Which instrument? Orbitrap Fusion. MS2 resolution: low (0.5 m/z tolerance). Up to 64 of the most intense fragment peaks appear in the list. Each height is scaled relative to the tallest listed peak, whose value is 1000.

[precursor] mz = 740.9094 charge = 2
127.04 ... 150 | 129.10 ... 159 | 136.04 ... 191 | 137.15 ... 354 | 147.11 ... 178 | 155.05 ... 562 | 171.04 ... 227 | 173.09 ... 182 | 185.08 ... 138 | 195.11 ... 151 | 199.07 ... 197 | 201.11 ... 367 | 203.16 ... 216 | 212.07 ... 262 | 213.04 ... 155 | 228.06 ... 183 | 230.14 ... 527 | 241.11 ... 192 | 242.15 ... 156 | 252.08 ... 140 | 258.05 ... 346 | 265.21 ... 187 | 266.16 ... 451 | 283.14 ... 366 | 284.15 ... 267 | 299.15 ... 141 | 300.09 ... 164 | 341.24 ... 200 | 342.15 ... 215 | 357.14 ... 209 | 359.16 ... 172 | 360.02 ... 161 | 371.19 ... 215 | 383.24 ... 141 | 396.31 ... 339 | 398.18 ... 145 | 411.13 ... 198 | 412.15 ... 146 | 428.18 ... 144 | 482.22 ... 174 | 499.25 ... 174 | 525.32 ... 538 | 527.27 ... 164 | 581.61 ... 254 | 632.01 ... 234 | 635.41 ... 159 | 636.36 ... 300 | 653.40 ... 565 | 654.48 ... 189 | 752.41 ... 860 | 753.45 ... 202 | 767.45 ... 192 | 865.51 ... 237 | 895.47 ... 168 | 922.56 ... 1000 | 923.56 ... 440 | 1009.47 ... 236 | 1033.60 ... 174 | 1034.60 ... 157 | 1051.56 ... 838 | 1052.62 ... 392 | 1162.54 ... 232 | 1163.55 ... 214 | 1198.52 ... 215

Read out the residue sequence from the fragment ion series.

The precursor ion at m/z 740.9094 carries charge 2+, so its neutral mass is 1479.804 Da.

y ions in order from the C-terminus, measured from water plus a proton (19.018):
y? 155.05: +136.03 = a stretch that the mass alone does not identify
y? 283.14: +128.09 = K/Q
y? 396.31: +113.17 = L/I
y? 525.32: +129.01 = E
y? 653.40: +128.08 = K/Q
y? 752.41: +99.01 = V
y? 865.51: +113.10 = L/I
y? 922.56: +57.05 = G
y? 1051.56: +129.00 = E
Delta (MH+ - last y): 429.25 = a stretch that the mass alone does not identify

Here is the b series, read from the N-terminus and starting from a proton (1.007):
b2 201.11: +200.10 = a gap consistent with A + E, or L/I + S, or T + V
b? 1198.52: +997.41 = a stretch that the mass alone does not identify
Remaining mass between the last b ion and MH+ - H2O: 264.28 = a gap consistent with T + Y

Joining the ladders at b 201.11 and y 1051.56: 229.15 = a gap consistent with D + N, or K/Q + T

These singly charged ions give only part of the sequence: {200.10}{229.15}EGLV(K/Q)EL(K/Q){136.03}. I and L are not distinguished.

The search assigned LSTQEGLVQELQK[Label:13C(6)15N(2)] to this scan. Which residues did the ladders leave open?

200.10 Da is LS, whose residues add up to 200.116.
229.15 Da is TQ, whose residues add up to 229.106.
136.03 Da is K[Label:13C(6)15N(2)], whose residues add up to 136.109.
Its calculated mass is 1479.802 Da, and the precursor gives 1479.804.

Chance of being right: 99%
Identified fragments: {"y1-H2O": 137.15, "y1": 155.05, "a2": 173.09, "b2": 201.11, "y2-H2O": 265.21, "y2-NH3": 266.16, "y2": 283.14, "y3": 396.31, "y4": 525.32, "y5-NH3": 636.36, "y5": 653.40, "y5 isotope": 654.48, "y6": 752.41, "y6 isotope": 753.45, "y7": 865.51, "y8": 922.56, "y8 isotope": 923.56, "y9-H2O": 1033.60, "y9": 1051.56, "y9 isotope": 1052.62, "b11": 1198.52}